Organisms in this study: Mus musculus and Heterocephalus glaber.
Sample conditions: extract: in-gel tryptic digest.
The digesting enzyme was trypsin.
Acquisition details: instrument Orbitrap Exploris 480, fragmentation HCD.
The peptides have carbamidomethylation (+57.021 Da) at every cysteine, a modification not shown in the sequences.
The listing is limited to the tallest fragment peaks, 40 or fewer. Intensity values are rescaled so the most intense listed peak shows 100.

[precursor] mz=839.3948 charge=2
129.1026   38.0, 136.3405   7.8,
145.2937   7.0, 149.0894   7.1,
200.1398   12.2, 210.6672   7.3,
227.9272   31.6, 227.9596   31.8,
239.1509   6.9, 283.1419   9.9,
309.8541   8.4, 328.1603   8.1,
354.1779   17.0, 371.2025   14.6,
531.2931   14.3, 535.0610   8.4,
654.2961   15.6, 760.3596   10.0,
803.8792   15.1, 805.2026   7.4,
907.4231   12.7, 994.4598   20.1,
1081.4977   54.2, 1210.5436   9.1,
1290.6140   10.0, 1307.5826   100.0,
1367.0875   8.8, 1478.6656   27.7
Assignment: AKGNPESSFNDENLR
Reliability: 99%
Mods: none; Molecular formula: C69H108N22O27; Share of listed intensity explained: 63%; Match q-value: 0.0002; Order taken from the database: G3-N4, N10-D11, E12-R15
What each peak is: 531.29 [y4] | 760.36 [y6] | 907.42 [y7] | 994.46 [y8] | 1081.50 [y9] | 1210.54 [y10] | 1307.58 [y11] | 654.30 [y11^2] | 1478.67 [y13] | 803.88 [y14^2] | 200.14 [b2] | 371.20 [b4] | 239.15 [b3-H2O] | 354.18 [b4-NH3]